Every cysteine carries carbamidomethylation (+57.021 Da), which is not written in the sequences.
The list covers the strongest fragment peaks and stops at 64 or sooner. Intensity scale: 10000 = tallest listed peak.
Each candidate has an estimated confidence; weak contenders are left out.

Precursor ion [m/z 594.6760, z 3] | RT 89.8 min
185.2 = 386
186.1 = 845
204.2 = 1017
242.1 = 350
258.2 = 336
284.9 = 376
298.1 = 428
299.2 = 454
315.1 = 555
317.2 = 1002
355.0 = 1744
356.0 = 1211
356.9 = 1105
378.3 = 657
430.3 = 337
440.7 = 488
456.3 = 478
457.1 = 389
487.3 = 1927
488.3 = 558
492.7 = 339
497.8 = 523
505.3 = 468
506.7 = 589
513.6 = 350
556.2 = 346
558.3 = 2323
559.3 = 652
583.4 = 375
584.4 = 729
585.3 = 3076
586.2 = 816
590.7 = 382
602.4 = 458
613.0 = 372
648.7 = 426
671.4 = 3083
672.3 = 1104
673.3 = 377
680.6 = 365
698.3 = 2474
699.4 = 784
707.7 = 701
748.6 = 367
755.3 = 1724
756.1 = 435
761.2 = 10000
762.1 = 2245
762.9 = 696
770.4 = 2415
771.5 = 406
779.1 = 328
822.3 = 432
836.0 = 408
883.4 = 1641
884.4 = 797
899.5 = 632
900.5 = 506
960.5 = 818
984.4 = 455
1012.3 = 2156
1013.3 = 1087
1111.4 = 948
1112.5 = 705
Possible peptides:
  RLADELGQEVIAGLIGK, 0.99
Mods: none | Elemental formula: C78H136N22O25 | Intensity explained: 55% | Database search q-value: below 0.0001 | Taxon: Filifactor alocis
Peak labels: 671.4 y7+, 585.3 b5+, 698.3 b6+, 770.4 y8+, 558.3 y6+, 1012.3 b9+, 487.3 y5+, 755.3 b7+, 883.4 b8+, 672.3 y7+ iso1, 1013.3 b9+ iso1, 204.2 y2+, 317.2 y3+, 1111.4 b10+, 186.1 y2-H2O+, 586.2 b5+ iso1, 884.4 b8+ iso1, 699.4 b6+ iso1, 1112.5 b10+ iso1, 378.3 b7++, 559.3 y6+ iso1, 899.5 y9+, 506.7 b9++, 488.3 y5+ iso1, 456.3 b4+, 299.2 y3-H2O+, 756.1 b7+ iso1, 771.5 y8+ iso1, 242.1 a2+, 556.2 b10++, 430.3 y4+

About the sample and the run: The sample was sourced from Filifactor alocis. Conditions of this sample: material: cells; medium: fastidious anaerobe agar; time: 3 days; extract: tryptic digest (PreOmics iST). Peptides were generated by digestion with trypsin. Measured on Orbitrap Fusion (HCD). The fragment scans are low resolution (about ±0.5 m/z).